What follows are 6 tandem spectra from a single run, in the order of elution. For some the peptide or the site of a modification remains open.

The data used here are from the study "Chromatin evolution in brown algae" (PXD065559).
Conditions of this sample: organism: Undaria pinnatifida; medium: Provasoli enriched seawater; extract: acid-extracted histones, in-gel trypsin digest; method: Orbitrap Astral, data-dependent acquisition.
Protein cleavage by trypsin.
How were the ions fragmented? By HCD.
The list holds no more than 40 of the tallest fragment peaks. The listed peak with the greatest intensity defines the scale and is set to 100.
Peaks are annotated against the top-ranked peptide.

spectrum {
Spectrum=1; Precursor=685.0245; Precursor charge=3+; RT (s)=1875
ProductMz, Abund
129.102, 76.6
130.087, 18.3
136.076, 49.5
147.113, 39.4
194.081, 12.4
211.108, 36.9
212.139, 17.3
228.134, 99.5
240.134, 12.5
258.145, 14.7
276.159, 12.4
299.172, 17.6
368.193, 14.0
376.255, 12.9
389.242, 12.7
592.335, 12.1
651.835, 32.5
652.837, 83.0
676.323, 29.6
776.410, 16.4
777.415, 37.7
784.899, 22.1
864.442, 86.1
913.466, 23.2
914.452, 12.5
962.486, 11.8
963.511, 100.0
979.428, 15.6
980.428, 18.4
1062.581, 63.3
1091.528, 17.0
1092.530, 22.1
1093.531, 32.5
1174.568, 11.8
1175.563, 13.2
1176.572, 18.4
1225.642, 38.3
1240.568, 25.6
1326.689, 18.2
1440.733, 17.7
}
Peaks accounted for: [(1225.642, "b(12)"), (1326.689, "y(14)")]
Sequence: LEDAINATRAAVEEGIIPGGG (prob. 0.55)

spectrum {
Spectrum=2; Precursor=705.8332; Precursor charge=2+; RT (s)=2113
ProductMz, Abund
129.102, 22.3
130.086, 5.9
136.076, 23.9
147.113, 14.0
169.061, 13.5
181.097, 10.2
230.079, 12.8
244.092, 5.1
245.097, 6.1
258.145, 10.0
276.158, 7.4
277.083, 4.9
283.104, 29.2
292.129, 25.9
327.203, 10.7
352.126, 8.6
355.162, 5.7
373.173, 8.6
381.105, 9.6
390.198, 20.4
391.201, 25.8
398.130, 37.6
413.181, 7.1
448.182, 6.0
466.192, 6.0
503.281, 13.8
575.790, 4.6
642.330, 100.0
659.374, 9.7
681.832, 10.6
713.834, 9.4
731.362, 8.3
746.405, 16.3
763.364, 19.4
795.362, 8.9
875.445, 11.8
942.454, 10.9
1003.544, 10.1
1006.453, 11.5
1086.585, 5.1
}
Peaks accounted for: [(129.102, "y(1)-H2O"), (130.086, "y(1)-NH3"), (147.113, "y(1)"), (258.145, "y(2)-H2O"), (276.158, "y(2)"), (327.203, "int VIN"), (373.173, "y(3)-NH3"), (390.198, "y(3)"), (503.281, "y(4)"), (575.790, "y(10)²⁺"), (659.374, "y(6)"), (746.405, "y(7)"), (875.445, "y(8)"), (1003.544, "y(9)"), (1086.585, "y(10)-CH4SO")]
Sequence: MEM[Oxidation]KESGVINEK (prob. 0.50) / M[Oxidation]EMKESGVINEK (prob. 0.50)

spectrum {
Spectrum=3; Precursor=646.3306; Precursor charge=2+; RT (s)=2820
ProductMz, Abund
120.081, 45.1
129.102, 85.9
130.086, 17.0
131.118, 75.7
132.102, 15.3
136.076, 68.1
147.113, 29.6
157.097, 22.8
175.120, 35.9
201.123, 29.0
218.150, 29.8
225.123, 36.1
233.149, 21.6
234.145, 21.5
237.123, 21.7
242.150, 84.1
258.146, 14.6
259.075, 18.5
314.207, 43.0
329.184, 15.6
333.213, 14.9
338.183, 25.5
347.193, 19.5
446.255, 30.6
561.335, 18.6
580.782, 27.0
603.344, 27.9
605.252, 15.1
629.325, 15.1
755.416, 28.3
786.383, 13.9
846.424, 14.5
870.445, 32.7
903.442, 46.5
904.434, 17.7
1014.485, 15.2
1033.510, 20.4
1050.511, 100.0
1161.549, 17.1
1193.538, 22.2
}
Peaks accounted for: [(120.081, "Imm-F"), (129.102, "y(1)-H2O"), (130.086, "y(1)-NH3"), (147.113, "y(1)"), (201.123, "y(2)-NH3"), (218.150, "y(2)"), (225.123, "b(2)-NH3"), (242.150, "b(2)"), (329.184, "y(3)-H2O"), (347.193, "y(3)"), (580.782, "y(11)-H2O²⁺"), (846.424, "y(8)"), (903.442, "y(9)"), (1050.511, "y(10)"), (1161.549, "y(11)-NH3")]
Sequence: IQFGGDEVVQ[Deamidated]AK (prob. 0.99)

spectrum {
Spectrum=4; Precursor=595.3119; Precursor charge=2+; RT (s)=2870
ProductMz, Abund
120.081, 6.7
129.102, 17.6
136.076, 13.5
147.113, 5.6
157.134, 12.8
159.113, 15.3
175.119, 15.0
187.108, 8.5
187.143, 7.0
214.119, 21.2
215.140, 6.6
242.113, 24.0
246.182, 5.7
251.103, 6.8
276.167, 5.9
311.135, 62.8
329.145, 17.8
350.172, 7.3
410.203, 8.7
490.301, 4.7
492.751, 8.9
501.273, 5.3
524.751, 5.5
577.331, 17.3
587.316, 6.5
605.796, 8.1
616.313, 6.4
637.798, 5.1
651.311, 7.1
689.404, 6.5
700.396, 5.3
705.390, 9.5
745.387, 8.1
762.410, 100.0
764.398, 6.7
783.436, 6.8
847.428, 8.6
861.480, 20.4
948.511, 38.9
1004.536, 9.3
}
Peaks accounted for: [(159.113, "int VS-CO"), (175.119, "y(1)"), (187.108, "int VS"), (187.143, "int TL-CO"), (214.119, "a(3)"), (215.140, "int TL"), (242.113, "b(3)"), (276.167, "y(2)"), (311.135, "b(4)-H2O"), (329.145, "b(4)"), (410.203, "b(5)-H2O"), (490.301, "y(4)"), (577.331, "y(5)"), (705.390, "y(6)"), (745.387, "y(7)-NH3"), (762.410, "y(7)"), (861.480, "y(8)"), (948.511, "y(9)")]
Sequence: [Formyl]-GGVSVGQSTLTR (prob. 0.85)

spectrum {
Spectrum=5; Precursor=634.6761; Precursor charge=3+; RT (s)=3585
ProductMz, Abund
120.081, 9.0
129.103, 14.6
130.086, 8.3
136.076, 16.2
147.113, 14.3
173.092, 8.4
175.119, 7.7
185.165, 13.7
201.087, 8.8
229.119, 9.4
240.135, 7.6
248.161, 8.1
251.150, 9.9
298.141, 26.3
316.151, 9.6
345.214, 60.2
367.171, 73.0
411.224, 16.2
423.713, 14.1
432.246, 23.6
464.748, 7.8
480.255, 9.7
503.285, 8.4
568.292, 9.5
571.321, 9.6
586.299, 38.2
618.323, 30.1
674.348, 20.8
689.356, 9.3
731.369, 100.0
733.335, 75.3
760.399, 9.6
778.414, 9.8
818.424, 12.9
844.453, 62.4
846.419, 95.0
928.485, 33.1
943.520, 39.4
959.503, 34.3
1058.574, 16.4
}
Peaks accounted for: [(175.119, "y(1)"), (229.119, "b(2)"), (367.171, "y(6)²⁺"), (411.224, "b(4)-H2O"), (423.713, "y(7)²⁺"), (480.255, "y(8)²⁺"), (618.323, "y(5)"), (733.335, "y(6)"), (846.419, "y(7)"), (959.503, "y(8)")]
Sequence: DLTVGNNKTLLDIDNTR (prob. 0.60)

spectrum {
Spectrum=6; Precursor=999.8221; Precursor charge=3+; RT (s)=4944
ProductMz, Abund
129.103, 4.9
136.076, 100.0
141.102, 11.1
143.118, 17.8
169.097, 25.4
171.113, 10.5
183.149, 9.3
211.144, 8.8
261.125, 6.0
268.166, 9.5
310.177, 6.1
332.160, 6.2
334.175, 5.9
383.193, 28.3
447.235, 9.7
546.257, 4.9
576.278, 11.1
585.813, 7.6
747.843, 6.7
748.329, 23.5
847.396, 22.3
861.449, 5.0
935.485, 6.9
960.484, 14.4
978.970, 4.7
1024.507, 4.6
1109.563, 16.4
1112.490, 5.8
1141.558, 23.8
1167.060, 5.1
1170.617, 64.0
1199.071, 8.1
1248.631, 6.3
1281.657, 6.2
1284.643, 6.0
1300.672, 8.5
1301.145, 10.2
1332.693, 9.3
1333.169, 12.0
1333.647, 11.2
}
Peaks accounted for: [(129.103, "y(1)-H2O"), (136.076, "Imm-Y"), (141.102, "int PA-CO"), (143.118, "a(2)"), (169.097, "int PA"), (171.113, "b(2)"), (183.149, "int PL-CO"), (211.144, "int PL"), (261.125, "int YP"), (268.166, "int PAV"), (310.177, "y(2)"), (332.160, "int YPA"), (334.175, "b(3)"), (383.193, "int PAVD"), (447.235, "y(3)"), (576.278, "y(4)"), (585.813, "y(10)²⁺"), (748.329, "y(6)"), (847.396, "y(7)"), (960.484, "y(8)"), (1109.563, "y(20)-CH4SO²⁺"), (1141.558, "y(20)²⁺"), (1170.617, "y(10)"), (1199.071, "y(21)²⁺"), (1281.657, "y(11)-NH3")]
Sequence: GIYPAVDPLDSTSTM[Oxidation]LQPLIVGDEHYK + a sodium ion in place of a proton (+21.982 Da) (site open) (prob. 0.40)